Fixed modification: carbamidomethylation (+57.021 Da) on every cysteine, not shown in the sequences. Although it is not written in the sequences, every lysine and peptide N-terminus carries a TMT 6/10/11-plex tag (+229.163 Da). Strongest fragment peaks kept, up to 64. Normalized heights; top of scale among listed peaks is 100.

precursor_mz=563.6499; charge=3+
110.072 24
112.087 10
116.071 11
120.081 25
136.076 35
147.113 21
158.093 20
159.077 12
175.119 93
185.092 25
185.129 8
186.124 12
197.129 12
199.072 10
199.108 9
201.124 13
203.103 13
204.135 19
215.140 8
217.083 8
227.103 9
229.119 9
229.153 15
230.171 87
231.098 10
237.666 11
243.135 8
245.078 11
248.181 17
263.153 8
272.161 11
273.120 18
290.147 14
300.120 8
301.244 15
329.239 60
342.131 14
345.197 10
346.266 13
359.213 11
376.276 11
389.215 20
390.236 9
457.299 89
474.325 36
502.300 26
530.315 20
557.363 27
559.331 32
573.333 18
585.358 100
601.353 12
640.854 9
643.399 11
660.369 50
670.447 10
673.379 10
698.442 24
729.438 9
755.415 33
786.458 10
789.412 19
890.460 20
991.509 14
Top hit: VQQLTTESALVDR
Confidence: 0.99
PTMs: only the fixed ones
Formula: C69[13C]4H126N19[15N]O25
Theoretical neutral mass: 1687.9308 Da
Mass error: -1.7 ppm
Cleavages seen: 12 of 12
Order not fixed by the main ion series: none
Peak identities: 112.09 [Imm-R-NH3] | 158.09 [y1-NH3] | 159.08 [internal-SA] | 175.12 [y1] | 185.09 [internal-TT-H2O] | 185.13 [internal-AL] | 197.13 [internal-LT-H2O] | 199.07 [internal-ES-H2O] | 203.10 [internal-TT] | 215.14 [internal-LT] | 217.08 [internal-ES] | 230.17 [whole tag] | 231.10 [internal-TE] | 272.16 [internal-SAL] | 273.12 [y2-NH3] | 290.15 [y2] | 301.24 [a1] | 329.24 [b1] | 389.22 [y3] | 457.30 [b2] | 502.30 [y4] | 557.36 [a3] | 573.33 [y5] | 585.36 [b3] | 660.37 [y6] | 670.45 [a4] | 698.44 [b4] | 789.41 [y7] | 890.46 [y8] | 991.51 [y9]

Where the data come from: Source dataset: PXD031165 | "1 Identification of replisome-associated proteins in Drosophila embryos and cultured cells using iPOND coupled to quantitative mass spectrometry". Species of origin: Drosophila melanogaster. Sample details: extract: iPOND streptavidin pull-down of EdU-labelled nascent chromatin; multiplexed conditions: EdU pulse and thymidine chase replicates. The digest was prepared with trypsin. Ion dissociation was performed by HCD.